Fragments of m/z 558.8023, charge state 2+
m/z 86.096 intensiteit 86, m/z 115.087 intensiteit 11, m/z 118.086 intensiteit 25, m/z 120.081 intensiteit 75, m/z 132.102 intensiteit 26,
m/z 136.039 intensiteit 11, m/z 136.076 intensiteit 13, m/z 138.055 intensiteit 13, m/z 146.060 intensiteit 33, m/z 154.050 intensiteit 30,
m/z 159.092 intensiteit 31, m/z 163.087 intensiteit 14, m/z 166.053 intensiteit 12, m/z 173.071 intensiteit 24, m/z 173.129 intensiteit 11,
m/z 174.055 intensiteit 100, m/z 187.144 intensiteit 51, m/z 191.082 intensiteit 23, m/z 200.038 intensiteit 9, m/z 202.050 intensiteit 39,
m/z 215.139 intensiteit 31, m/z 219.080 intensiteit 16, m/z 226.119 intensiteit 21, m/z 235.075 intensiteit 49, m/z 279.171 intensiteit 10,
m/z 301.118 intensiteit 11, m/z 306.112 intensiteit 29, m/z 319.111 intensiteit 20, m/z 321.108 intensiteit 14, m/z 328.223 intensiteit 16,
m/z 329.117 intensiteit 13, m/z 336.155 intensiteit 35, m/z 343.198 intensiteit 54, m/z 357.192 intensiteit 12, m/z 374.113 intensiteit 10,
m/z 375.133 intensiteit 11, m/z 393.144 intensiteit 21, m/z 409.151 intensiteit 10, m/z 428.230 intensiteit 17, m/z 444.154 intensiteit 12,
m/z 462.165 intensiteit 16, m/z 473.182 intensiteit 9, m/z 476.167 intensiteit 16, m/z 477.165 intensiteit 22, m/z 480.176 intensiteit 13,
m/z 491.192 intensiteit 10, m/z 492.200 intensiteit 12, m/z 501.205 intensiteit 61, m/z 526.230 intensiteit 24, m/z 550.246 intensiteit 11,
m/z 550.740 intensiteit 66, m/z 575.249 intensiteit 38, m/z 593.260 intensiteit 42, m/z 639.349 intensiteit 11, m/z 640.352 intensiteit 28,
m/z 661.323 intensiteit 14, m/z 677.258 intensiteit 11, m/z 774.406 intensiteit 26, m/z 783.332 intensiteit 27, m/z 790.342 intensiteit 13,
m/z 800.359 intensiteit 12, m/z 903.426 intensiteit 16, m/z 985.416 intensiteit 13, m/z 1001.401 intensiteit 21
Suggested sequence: AM[+15.9949]ISLEIPQV
How sure: 0.90
Molecular formula: C49H85N11O16S
Calculated mass: 1115.5896 Da
Backbone bonds with an ion: 4 of 9
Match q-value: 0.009
Observed mass: 1115.590 Da
Explained peaks: 86.096 is imm(L/I) | 118.086 is y1+ | 219.080 is b2+ | 343.198 is y3+ | 661.323 is b6+ | 774.406 is b7+

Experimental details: The sample comes from Homo sapiens. These are peptides measured without any protease digest. Note that the data were acquired on Orbitrap Fusion with HCD fragmentation.